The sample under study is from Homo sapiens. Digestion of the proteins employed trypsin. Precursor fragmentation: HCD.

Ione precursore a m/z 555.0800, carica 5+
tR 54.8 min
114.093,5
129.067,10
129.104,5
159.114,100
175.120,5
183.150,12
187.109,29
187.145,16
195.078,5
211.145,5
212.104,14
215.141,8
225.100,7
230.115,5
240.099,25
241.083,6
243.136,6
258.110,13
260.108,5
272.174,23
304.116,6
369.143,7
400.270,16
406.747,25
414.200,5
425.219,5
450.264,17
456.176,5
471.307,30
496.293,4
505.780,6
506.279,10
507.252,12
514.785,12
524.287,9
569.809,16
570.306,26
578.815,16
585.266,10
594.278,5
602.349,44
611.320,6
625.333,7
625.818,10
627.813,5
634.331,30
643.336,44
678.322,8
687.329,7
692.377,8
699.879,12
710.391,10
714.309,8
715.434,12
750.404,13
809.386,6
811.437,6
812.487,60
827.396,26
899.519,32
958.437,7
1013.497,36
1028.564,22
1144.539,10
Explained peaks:
y1 +R: 175.120
y2 +P: 272.174
y3 +K: 400.270
y4 +A: 471.307
y5 +M: 602.349
y6 +I: 715.434
y7 +P: 812.487
y7++: 406.747
y8 +S: 899.519
y8++: 450.264
y9 +E: 1028.564
y9++: 514.785
y10++ +Q: 578.815
y11++ +E: 643.336
y12++ +I: 699.879
y13++ +T: 750.404
b2 +SV: 187.109
b5 +ISH: 524.287
b6 +S: 611.320
b7 +V: 710.391
b8 +T: 811.437
b10 +SD: 1013.497
b10++: 507.252
b11 +M: 1144.539
b13++ +QT: 687.329
y9-H2O++: 505.780
y10-H2O++: 569.809
y10-NH3++: 570.306
y11-H2O++: 634.331
b5-H2O: 506.279
b7-H2O: 692.377
b13-H2O++: 678.322
a2: 159.114
a5: 496.293
int(PI-CO): 183.150
int(TI-CO): 187.145
int(PI): 211.145
int(QT-H2O): 212.104
int(TI): 215.141
int(SH): 225.100
int(QT): 230.115
int(EQ-H2O): 240.099
int(IE): 243.136
int(EQ): 258.110
int(MQ): 260.108
int(TSD): 304.116
int(ISHS): 425.219
Proposed peptide: SVISHSVTSDMQTIEQESPIMAKPR
Estimated probability: 90%
Not ruled out: none close
Calculated monoisotopic mass: 2770.3630 Da; Cleavages seen: 20 of 24; Source protein: ADP-ribosylation factor GTPase-activating protein 3 (ARFGAP3, Q9NP61); Taxon: Homo sapiens; Precursor neutral mass: 2770.364 Da